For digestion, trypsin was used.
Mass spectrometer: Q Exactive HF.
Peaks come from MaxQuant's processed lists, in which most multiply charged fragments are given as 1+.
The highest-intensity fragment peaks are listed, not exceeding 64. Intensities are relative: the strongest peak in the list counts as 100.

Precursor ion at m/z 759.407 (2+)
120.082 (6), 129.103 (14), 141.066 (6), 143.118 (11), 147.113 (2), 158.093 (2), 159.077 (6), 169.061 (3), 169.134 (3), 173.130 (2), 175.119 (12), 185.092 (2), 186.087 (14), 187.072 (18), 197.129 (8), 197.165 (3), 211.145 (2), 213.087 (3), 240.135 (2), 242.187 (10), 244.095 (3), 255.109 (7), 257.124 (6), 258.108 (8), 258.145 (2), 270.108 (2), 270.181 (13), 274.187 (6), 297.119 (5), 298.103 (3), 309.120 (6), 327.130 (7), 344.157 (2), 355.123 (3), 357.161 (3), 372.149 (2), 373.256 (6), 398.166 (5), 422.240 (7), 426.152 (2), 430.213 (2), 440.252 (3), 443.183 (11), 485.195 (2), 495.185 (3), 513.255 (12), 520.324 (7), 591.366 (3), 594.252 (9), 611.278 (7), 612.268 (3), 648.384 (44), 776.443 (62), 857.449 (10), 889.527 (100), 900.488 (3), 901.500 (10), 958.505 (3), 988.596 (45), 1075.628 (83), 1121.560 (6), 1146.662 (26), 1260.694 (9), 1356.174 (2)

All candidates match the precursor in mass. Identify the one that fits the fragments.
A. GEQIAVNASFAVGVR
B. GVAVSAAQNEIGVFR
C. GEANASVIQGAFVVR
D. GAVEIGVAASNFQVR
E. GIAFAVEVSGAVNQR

Answer: C
For the b and y ions, the match counts are 4 for A, 2 for B, 14 for C, 2 for D and 1 for E.

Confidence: confident
Peaks accounted for: {"175.119": "y1", "274.187": "y2", "373.256": "y3", "520.324": "y4", "591.366": "y5", "648.384": "y6", "776.443": "y7", "889.527": "y8", "988.596": "y9", "1075.628": "y10", "1146.662": "y11", "187.072": "b2", "258.108": "b3", "372.149": "b4", "158.093": "y1-NH3", "169.061": "b2-H2O", "355.123": "b4-NH3", "611.278": "b7-H2O", "612.268": "b7-NH3", "159.077": "a2", "344.157": "a4", "186.087": "internal AN", "240.135": "internal ASV-H2O", "257.124": "internal ANA", "258.145": "internal ASV", "120.082": "imm. F"}